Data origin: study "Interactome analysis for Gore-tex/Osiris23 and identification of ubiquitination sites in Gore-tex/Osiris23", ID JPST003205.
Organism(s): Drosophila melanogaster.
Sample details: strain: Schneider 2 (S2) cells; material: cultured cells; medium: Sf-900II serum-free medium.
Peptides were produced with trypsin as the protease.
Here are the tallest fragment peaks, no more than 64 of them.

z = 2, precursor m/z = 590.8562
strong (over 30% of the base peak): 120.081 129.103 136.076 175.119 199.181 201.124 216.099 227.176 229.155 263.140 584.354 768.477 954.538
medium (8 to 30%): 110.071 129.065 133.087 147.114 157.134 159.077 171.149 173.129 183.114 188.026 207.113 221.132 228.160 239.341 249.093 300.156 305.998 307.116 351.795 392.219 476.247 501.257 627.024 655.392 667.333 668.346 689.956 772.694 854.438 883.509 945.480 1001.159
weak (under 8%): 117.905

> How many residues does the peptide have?
11 residues.

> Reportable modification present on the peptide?
No, none.

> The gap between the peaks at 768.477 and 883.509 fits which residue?
Taking the difference yields 115.032, in agreement with aspartate (D), residue mass 115.027.

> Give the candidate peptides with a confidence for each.
1) LIADLAPQAIR (99%)

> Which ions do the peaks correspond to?
954.538 -> y9, 199.181 -> a2, 584.354 -> y5, 175.119 -> y1, 768.477 -> y7, 227.176 -> b2, 655.392 -> y6, 883.509 -> y8, 300.156 -> internal IAD

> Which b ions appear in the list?
b2.

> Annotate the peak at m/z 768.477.
The m/z 768.477 peak is y7, meaning the last 7 residues (LAPQAIR), charge 1+.

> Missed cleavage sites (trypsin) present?
None.